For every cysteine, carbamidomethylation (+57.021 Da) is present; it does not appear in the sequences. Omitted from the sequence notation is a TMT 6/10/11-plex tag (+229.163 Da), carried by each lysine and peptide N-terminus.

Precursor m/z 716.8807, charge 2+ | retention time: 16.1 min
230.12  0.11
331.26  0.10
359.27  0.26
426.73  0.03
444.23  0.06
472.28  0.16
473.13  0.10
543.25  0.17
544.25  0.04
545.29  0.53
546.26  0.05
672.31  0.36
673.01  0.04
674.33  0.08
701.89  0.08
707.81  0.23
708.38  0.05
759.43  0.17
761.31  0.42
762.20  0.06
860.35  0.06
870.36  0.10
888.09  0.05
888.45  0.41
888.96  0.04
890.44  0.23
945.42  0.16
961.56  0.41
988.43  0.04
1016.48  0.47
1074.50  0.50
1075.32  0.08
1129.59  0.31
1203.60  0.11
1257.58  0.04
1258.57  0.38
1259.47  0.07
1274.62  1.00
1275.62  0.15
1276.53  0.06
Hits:
1) ELAESEGAIER [99%]
Chemical formula: C57[13C]4H102N15[15N]O23
Theoretical neutral mass: 1431.7408 Da
Mass error: +4.2 ppm
Cleavages seen: 10 of 10
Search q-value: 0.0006
From protein: Transaldolase B (talB, P0A871)
Organism: Escherichia coli
Precursor neutral mass: 1431.747 Da
Peak assignments: 331.26 = a1 | 359.27 = b1 | 444.23 = a2 | 472.28 = b2 | 543.25 = b3 | 544.25 = b3 iso1 | 545.29 = y5 | 546.26 = y5 iso1 | 672.31 = b4 | 674.33 = y6 | 707.81 = p-H2O++ | 759.43 = b5 | 761.31 = y7 | 762.20 = y7 iso1 | 860.35 = a6 | 870.36 = b6-H2O | 888.45 = b6 | 890.44 = y8 | 945.42 = b7 | 961.56 = y9 | 988.43 = a8 | 1016.48 = b8 | 1074.50 = y10 | 1075.32 = y10 iso1 | 1129.59 = b9 | 1258.57 = b10 | 1259.47 = b10 iso1

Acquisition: This sample is of Escherichia coli origin. Conditions of this sample: strain: DH5-alpha; material: cell lysate digest; medium: LB broth. Proteins were cut into peptides with trypsin. Fragmentation by CID; spectra measured on Orbitrap Fusion. Fragment masses are of low resolution, good to about 0.5 m/z.